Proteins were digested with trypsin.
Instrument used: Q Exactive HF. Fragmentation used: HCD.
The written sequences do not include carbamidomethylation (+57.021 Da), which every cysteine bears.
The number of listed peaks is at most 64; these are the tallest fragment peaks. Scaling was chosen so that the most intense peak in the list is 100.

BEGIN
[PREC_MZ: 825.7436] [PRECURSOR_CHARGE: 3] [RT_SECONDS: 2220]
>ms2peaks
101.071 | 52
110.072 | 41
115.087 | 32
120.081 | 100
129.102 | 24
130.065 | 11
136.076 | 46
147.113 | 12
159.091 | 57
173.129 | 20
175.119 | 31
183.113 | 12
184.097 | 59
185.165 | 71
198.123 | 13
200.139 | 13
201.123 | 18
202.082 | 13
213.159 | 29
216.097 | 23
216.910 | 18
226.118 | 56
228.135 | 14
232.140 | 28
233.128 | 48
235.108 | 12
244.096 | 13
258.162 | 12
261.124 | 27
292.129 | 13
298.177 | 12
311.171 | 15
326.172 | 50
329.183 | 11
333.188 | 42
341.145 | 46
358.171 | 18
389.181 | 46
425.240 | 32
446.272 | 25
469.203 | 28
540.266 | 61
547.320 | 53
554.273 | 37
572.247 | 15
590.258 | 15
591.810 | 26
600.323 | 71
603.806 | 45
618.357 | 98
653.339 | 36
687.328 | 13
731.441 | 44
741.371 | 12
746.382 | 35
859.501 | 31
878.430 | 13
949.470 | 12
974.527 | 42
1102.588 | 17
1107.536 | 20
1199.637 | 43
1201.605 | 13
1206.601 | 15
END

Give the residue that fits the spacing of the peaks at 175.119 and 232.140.
Peak-to-peak difference 57.021; matches glycine (G), residue mass 57.021.

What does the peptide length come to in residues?
Number of residues: 21.

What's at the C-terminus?
That is arginine (R).

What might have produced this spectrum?
ISQCTPK(succ)VDFPQDQLATLTGR (0.90)

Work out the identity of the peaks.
[(175.119, "y1"), (232.140, "y2"), (333.188, "y3"), (446.272, "y4"), (547.320, "y5"), (618.357, "y6"), (731.441, "y7"), (859.501, "y8"), (974.527, "y9"), (1102.588, "y10"), (1199.637, "y11"), (600.323, "y11²⁺"), (201.123, "b2"), (329.183, "b3"), (590.258, "b5"), (687.328, "b11²⁺"), (591.810, "y11-NH3²⁺"), (183.113, "b2-H2O"), (311.171, "b3-H2O"), (572.247, "b5-H2O"), (173.129, "a2"), (341.145, "int. PQD"), (425.240, "int. PK(succ)V"), (469.203, "int. PQDQ"), (540.266, "int. PK(succ)VD"), (101.071, "imm Q"), (120.081, "imm F")]

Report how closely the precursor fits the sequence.
Calculation gives m/z 825.7443, hence an error of -0.9 ppm.

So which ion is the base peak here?
m/z 120.081 is imm F: the immonium ion of phenylalanine.